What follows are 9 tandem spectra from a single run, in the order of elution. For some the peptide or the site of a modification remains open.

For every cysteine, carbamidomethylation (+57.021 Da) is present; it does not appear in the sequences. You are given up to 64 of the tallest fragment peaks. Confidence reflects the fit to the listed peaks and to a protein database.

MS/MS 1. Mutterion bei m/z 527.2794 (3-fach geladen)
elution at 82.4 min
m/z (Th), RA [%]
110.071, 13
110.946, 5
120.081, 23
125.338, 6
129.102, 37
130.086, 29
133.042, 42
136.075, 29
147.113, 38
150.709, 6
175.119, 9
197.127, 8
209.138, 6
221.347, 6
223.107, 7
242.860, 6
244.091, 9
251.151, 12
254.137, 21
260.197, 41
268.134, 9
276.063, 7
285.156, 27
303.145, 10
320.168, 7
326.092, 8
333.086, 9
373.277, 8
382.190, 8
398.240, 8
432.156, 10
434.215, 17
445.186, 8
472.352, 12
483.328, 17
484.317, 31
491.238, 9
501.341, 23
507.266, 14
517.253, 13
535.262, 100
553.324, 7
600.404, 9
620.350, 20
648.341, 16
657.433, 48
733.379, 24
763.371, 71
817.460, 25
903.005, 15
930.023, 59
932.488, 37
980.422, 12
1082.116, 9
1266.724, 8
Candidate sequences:
  YRNTLDCGVQILK - 99%
PTMs: only the fixed ones; Elemental formula: C68H114N20O21S; Precursor mass error: -1.5 ppm; Bond coverage: 11 of 12; From protein: Tricarboxylate transport protein, mitochondrial (Slc25a1, P32089); Precursor neutral mass: 1578.816 Da; Residues whose order the peaks leave open: Y1-R2
Annotation: [(147.113, "y1"), (260.197, "y2"), (373.277, "y3"), (501.341, "y4"), (600.404, "y5"), (657.433, "y6"), (817.460, "y7"), (932.488, "y8"), (320.168, "b2"), (434.215, "b3"), (535.262, "b4"), (268.134, "b4++"), (648.341, "b5"), (763.371, "b6"), (382.190, "b6++"), (980.422, "b8"), (129.102, "y1-H2O"), (130.086, "y1-NH3"), (483.328, "y4-H2O"), (484.317, "y4-NH3"), (303.145, "b2-NH3"), (517.253, "b4-H2O"), (507.266, "a4"), (620.350, "a5"), (276.063, "int(DC)"), (285.156, "int(GVQ)"), (333.086, "int(DCG)"), (398.240, "int(GVQI)"), (432.156, "int(DCGV)"), (445.186, "int(CGVQ)"), (133.042, "Imm-C(cam)"), (136.075, "Imm-Y")]

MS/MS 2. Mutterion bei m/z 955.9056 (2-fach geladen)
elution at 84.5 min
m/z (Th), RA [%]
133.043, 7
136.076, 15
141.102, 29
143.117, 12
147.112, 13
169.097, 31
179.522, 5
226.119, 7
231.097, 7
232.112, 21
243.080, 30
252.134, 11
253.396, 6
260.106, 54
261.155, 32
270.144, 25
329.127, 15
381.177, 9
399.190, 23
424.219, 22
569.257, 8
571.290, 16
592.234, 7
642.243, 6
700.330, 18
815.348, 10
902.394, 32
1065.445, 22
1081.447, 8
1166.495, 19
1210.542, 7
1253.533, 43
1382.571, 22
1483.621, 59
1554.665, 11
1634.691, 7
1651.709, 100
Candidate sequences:
  VCPATESTYSDEFYNK - 99%
PTMs: only the fixed ones; Elemental formula: C83H119N19O31S; Precursor mass error: -3.9 ppm; Bond coverage: 14 of 15; From protein: Ubiquitin-like modifier activating enzyme 6 (Uba6, A0ABK0LTY5); Precursor neutral mass: 1909.797 Da; Residues whose order the peaks leave open: V1-C2
Annotation: [(147.112, "y1"), (261.155, "y2"), (424.219, "y3"), (571.290, "y4"), (700.330, "y5"), (815.348, "y6"), (902.394, "y7"), (1065.445, "y8"), (1166.495, "y9"), (1253.533, "y10"), (1382.571, "y11"), (1483.621, "y12"), (1554.665, "y13"), (1651.709, "y14"), (260.106, "b2"), (1634.691, "y14-NH3"), (232.112, "a2"), (141.102, "int(PA-CO)"), (169.097, "int(PA)"), (231.097, "int(TE)"), (252.134, "int(PAT-H2O)"), (270.144, "int(PAT)"), (329.127, "int(CPA)"), (399.190, "int(PATE)"), (133.043, "Imm-C(cam)"), (136.076, "Imm-Y")]

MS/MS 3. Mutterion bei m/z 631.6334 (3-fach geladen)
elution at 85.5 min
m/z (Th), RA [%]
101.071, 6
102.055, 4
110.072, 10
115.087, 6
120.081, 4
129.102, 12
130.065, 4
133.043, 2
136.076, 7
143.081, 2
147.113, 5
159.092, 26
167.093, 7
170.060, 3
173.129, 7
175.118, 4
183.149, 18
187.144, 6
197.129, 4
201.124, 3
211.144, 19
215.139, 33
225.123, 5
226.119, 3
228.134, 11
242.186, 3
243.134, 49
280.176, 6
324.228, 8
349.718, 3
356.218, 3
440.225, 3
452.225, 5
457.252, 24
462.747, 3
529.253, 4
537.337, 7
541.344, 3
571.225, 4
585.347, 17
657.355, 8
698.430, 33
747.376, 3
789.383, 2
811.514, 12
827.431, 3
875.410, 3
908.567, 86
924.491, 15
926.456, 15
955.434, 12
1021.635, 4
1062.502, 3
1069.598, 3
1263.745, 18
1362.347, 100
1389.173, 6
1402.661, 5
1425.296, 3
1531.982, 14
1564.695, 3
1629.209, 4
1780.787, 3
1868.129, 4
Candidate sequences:
  AAWYTLTCPGDKPCPR - 90%
PTMs: only the fixed ones; Elemental formula: C83H125N23O24S2; Precursor mass error: +3.9 ppm; Bond coverage: 6 of 15; From protein: Rab9 effector protein with kelch motifs (Rabepk, Q4V8F4); Precursor neutral mass: 1891.878 Da; Residues whose order the peaks leave open: Y4-C8, P9-D11, P13-P15
Annotation: [(175.118, "y1"), (529.253, "y4"), (657.355, "y5"), (926.456, "y8"), (1564.695, "y13"), (143.081, "b2"), (789.383, "b7-H2O"), (115.087, "a2"), (133.043, "Imm-C(cam)"), (136.076, "Imm-Y"), (159.092, "Imm-W")]
Probable co-eluting peptide: ELLPIIKPQGR, charge 2, m/z 632.39; its peaks: b2 243.134, b3 356.218, y4 457.252, y5 585.347, y6 698.430, y7 811.514, y8 908.567

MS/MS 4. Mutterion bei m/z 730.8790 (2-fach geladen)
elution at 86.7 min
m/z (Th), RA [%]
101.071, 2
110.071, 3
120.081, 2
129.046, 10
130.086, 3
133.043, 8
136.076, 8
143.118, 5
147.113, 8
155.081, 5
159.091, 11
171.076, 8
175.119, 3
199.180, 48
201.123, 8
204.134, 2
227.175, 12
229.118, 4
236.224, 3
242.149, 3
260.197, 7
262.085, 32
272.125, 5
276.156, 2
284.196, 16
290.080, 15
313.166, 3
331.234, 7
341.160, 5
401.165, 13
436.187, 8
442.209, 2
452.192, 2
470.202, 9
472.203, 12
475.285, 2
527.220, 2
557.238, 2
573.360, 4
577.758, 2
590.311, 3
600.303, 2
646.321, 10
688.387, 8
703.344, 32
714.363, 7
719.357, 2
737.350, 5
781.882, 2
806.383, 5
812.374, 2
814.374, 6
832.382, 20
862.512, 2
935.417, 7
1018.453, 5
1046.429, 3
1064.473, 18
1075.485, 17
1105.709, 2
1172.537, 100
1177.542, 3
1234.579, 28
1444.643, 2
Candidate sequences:
  IIGIEESEDSQLK - 50%
  ILGIEESEDSQLK - 50%
Mass alone cannot separate the I and L versions.
Precursor neutral mass: 1459.743 Da
Annotation for the leading candidate: [(147.113, "y1"), (260.197, "y2"), (475.285, "y4"), (590.311, "y5"), (719.357, "y6"), (806.383, "y7"), (935.417, "y8"), (1064.473, "y9"), (1177.542, "y10"), (1234.579, "y11"), (227.175, "b2"), (284.196, "b3"), (130.086, "y1-NH3"), (199.180, "a2"), (101.071, "Imm-Q")]
Probable co-eluting peptide: CEPGWEGPLCEK, charge 2, m/z 731.31; its peaks: y2 276.156, b2 290.080, y3 436.187, y5 646.321, y6 703.344, y7 832.382, y9 1075.485, y10 1172.537

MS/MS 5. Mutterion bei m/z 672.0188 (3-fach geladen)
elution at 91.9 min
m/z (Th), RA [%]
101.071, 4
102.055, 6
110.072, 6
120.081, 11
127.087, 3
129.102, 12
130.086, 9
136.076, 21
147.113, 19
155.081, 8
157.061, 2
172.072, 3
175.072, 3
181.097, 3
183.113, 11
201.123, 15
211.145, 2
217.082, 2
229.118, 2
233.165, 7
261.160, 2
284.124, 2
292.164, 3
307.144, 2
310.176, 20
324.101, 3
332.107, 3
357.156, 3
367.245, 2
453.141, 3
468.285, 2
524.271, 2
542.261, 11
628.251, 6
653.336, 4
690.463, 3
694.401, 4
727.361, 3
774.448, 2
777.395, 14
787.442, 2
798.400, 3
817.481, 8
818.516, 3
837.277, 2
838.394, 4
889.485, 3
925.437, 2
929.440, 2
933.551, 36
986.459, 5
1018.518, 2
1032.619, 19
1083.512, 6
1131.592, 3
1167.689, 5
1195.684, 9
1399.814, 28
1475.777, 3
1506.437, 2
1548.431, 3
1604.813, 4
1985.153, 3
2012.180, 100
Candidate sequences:
  AAGPLESSGIEEVTQLKER - 60%
  ISLQTLMQKM(+15.99)KDFTGEK - 5%
More than one sequence is compatible with the scan.
Precursor neutral mass: 2013.035 Da
Annotation for the leading candidate: [(774.448, "y6"), (1131.592, "y9"), (1475.777, "y13"), (1604.813, "y14"), (101.071, "Imm-Q"), (102.055, "Imm-E")]

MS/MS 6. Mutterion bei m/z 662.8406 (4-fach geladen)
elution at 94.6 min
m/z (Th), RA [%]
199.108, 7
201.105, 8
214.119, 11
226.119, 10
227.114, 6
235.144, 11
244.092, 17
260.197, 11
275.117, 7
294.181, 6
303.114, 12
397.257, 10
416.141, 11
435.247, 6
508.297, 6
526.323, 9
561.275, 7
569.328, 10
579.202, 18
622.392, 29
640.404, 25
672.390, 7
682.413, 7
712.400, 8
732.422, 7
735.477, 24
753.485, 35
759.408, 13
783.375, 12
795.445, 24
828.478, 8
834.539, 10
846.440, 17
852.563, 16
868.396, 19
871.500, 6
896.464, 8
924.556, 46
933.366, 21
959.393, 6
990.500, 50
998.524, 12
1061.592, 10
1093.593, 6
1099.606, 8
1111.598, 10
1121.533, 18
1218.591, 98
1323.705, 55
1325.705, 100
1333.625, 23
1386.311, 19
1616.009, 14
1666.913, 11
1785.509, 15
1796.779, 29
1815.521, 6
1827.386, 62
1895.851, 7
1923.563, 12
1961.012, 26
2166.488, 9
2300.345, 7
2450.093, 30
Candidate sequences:
  VKTPTLIVYGDQDPMGSSSFQHLK - 99%
PTMs: none; Elemental formula: C118H186N30O37S; Precursor mass error: +0.6 ppm; Bond coverage: 12 of 23; Precursor neutral mass: 2647.333 Da; Residues whose order the peaks leave open: V1-L6, Y9-Q12, G16-S17, F20-Q21, L23-K24
Annotation: [(260.197, "y2"), (397.257, "y3"), (672.390, "y5"), (759.408, "y6"), (846.440, "y7"), (990.500, "y9"), (1121.533, "y10"), (561.275, "y10++"), (1218.591, "y11"), (1333.625, "y12"), (1796.779, "y16"), (1895.851, "y17"), (640.404, "b6"), (753.485, "b7"), (852.563, "b8"), (508.297, "y4-NH3"), (622.392, "b6-H2O"), (735.477, "b7-H2O"), (834.539, "b8-H2O"), (416.141, "int(GDQD)")]

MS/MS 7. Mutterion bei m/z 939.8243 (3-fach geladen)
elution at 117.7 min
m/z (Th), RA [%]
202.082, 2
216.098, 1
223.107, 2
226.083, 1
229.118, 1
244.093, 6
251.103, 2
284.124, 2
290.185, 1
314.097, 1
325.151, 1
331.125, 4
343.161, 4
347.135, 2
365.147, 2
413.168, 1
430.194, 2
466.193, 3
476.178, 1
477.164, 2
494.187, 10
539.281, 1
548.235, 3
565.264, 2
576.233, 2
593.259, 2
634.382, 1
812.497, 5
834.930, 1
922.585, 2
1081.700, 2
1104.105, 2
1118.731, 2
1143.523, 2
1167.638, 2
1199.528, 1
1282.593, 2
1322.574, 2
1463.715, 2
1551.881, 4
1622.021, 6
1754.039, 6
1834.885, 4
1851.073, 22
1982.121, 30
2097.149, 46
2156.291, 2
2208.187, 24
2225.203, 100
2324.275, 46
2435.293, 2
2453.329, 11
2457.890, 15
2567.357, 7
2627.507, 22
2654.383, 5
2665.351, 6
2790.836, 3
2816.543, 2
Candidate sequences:
  YSNEVQDMVLSNAVADRIPIAVSGIR - 90%
PTMs: none; Elemental formula: C121H201N35O40S; Precursor mass error: +0.7 ppm; Bond coverage: 12 of 25; Precursor neutral mass: 2816.451 Da; Residues whose order the peaks leave open: V9-S11, N12-V14, A15-D16, R17-I18, P19-R26
Annotation: [(812.497, "y8"), (1081.700, "y10"), (634.382, "y12++"), (1551.881, "y15"), (1851.073, "y18"), (1982.121, "y19"), (2097.149, "y20"), (2225.203, "y21"), (2324.275, "y22"), (2453.329, "y23"), (2567.357, "y24"), (2654.383, "y25"), (251.103, "b2"), (365.147, "b3"), (494.187, "b4"), (593.259, "b5"), (2208.187, "y21-NH3"), (1104.105, "y21-H2O++"), (2435.293, "y23-H2O"), (347.135, "b3-H2O"), (476.178, "b4-H2O"), (477.164, "b4-NH3"), (576.233, "b5-NH3"), (223.107, "a2"), (466.193, "a4"), (565.264, "a5"), (202.082, "int(SN)"), (216.098, "int(NE-CO)"), (226.083, "int(NE-H2O)"), (229.118, "int(EV)"), (244.093, "int(NE)"), (325.151, "int(NEV-H2O)"), (331.125, "int(SNE)"), (343.161, "int(NEV)"), (430.194, "int(SNEV)")]

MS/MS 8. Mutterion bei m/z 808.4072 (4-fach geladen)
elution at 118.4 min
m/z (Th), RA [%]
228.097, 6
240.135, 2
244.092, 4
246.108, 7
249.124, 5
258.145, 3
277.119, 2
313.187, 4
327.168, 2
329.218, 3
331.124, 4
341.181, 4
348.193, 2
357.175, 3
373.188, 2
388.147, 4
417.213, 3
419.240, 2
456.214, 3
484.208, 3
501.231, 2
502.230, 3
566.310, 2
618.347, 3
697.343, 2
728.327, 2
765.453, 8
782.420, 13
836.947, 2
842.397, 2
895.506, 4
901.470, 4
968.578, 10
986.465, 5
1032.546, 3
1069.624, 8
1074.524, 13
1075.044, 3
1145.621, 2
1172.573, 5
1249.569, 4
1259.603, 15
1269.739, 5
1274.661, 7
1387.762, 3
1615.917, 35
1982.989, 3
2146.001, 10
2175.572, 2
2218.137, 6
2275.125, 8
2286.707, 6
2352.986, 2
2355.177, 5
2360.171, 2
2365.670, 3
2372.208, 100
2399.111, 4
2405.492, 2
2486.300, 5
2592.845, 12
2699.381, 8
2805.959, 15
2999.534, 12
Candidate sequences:
  SGTIGSNELPGAFEAAGFHLNQHIYSMIIR - 90%
PTMs: none; Elemental formula: C144H220N40O43S; Precursor mass error: +0.6 ppm; Bond coverage: 9 of 29; Precursor neutral mass: 3229.600 Da; Residues whose order the peaks leave open: S1-T3, I4-L9, A12-H19, N21-Q22, Y25-R30
Annotation: [(782.420, "y6"), (895.506, "y7"), (1032.546, "y8"), (1274.661, "y10"), (1387.762, "y11"), (2218.137, "y19"), (2275.125, "y20"), (2372.208, "y21"), (246.108, "b3"), (1982.989, "y17-NH3"), (2355.177, "y21-NH3"), (228.097, "b3-H2O"), (341.181, "b4-H2O"), (728.327, "b8-H2O"), (842.397, "b9-NH3"), (240.135, "int(IGS-H2O)"), (258.145, "int(IGS)"), (331.124, "int(SNE)"), (357.175, "int(NEL)"), (373.188, "int(PGAF)"), (388.147, "int(GSNE)"), (502.230, "int(PGAFE)")]

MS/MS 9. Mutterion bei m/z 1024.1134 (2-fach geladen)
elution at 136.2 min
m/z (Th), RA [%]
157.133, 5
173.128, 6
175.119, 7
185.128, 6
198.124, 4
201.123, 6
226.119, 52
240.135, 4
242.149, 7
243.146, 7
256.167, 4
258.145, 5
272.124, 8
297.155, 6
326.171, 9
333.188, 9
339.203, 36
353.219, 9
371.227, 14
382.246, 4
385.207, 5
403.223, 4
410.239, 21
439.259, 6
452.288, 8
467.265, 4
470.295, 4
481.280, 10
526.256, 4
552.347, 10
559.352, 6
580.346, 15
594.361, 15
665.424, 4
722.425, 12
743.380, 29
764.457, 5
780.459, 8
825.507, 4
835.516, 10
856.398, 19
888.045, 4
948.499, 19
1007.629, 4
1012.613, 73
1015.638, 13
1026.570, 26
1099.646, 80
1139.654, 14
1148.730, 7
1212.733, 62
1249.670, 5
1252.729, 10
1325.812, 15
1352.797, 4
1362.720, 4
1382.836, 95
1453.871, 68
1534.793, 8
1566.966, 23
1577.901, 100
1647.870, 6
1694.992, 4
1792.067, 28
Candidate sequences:
  ALAPQLAGLLSPGSVLLLSAR - 99%
PTMs: none; Elemental formula: C93H163N25O26; Precursor mass error: -3.8 ppm; Bond coverage: 13 of 20; From protein: Sepiapterin reductase (Spr, P18297); Precursor neutral mass: 2046.212 Da; Residues whose order the peaks leave open: A1-L2, P12-L16, S19-A20
Annotation: [(175.119, "y1"), (333.188, "y3"), (559.352, "y5"), (1012.613, "y10"), (1099.646, "y11"), (1212.733, "y12"), (1325.812, "y13"), (1382.836, "y14"), (1453.871, "y15"), (1566.966, "y16"), (1792.067, "y18"), (185.128, "b2"), (256.167, "b3"), (353.219, "b4"), (481.280, "b5"), (594.361, "b6"), (722.425, "b8"), (157.133, "a2"), (173.128, "int(LS-CO)"), (198.124, "int(PQ-CO)"), (201.123, "int(LS)"), (226.119, "int(PQ)"), (242.149, "int(QL)"), (297.155, "int(APQ)"), (339.203, "int(PQL)"), (371.227, "int(GLLS)"), (410.239, "int(LAPQ)"), (580.346, "int(PQLAGL)")]

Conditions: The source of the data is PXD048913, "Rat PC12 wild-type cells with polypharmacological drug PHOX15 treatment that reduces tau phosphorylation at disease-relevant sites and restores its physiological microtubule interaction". Species of origin: Rattus norvegicus. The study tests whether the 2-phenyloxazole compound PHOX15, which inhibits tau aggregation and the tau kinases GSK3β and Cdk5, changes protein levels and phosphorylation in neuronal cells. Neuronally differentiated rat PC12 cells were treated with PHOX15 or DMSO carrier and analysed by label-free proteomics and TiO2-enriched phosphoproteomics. NGF-differentiated PC12 cells were lysed in 8 M urea, reduced, alkylated and digested with trypsin/Lys-C; phosphopeptides were enriched with TiO2. Nano-LC on a PepMap C18 column, 180 min gradient, Q Exactive, label-free quantification. Proteins were cut into peptides with trypsin. Acquisition was done on Q Exactive.